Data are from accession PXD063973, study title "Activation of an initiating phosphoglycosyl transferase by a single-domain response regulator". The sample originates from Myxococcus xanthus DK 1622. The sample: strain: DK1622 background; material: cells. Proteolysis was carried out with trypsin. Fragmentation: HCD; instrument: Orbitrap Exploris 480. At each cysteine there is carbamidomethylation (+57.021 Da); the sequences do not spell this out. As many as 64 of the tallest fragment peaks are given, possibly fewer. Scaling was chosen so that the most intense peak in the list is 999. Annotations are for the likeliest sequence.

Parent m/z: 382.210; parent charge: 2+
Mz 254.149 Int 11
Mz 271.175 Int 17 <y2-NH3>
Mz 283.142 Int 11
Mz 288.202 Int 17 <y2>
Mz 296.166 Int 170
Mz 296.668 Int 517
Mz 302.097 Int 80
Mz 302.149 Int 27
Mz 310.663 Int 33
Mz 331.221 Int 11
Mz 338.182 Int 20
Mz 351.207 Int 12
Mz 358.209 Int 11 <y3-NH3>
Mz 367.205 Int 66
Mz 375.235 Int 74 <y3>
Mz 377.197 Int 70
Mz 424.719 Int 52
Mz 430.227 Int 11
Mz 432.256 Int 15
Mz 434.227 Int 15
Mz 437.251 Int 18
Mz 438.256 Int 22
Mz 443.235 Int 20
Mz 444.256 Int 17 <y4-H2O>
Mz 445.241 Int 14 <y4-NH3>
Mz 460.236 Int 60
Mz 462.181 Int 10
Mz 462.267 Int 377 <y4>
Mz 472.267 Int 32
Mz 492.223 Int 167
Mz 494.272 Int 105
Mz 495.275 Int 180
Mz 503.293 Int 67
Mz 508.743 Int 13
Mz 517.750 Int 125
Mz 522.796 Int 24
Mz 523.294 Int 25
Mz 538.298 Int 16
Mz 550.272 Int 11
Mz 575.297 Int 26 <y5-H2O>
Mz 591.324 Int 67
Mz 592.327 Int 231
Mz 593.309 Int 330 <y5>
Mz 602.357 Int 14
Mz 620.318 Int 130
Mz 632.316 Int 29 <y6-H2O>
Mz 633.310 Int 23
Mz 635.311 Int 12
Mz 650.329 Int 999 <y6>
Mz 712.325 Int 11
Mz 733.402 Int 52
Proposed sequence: LGMSSLR
Est. probability: 99%
Mods: none
Explained intensity: 43%
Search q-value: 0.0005
Observed mass: 762.405 Da
Probably co-isolated: IDADLKDAMR, charge 3, m/z 383.20; its peaks: 377.197: y3, 492.223: y4, 620.318: y5, 733.402: y6